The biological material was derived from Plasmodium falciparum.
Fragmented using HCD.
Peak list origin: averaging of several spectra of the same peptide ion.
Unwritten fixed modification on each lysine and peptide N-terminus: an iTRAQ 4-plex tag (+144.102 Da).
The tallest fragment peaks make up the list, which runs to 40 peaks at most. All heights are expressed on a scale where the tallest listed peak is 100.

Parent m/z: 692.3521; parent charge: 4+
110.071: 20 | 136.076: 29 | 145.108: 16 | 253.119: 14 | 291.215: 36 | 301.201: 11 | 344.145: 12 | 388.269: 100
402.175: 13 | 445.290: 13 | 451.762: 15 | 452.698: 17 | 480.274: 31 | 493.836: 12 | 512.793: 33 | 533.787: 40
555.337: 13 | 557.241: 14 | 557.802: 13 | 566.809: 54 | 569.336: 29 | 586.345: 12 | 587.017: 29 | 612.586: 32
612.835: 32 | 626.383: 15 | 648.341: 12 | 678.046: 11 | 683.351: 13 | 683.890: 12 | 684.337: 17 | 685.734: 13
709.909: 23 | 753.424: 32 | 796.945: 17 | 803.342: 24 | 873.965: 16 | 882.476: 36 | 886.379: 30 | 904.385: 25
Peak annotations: 291.22 y(1)+ +K, 388.27 y(2)+ +P, 493.84 y(6)++, 709.91 y(10)++, 753.42 y(11)++ +S, 796.95 y(12)++ +S, 882.48 y(14)++ +GN, 803.34 b(6)+, 904.39 b(7)+ +T, 873.97 y(14)-NH3++, 557.24 b(4)-NH3+, 886.38 b(7)-H2O+, 145.11 intact tag
Call: NSNNNDTVGNSSSTEDINKVPK (very likely, 90%)
Modifications: only the fixed ones
Molecular formula: C104[13C]9H188N33[15N]3O44
Monoisotopic mass: 2765.3793 Da
Explained intensity: 41%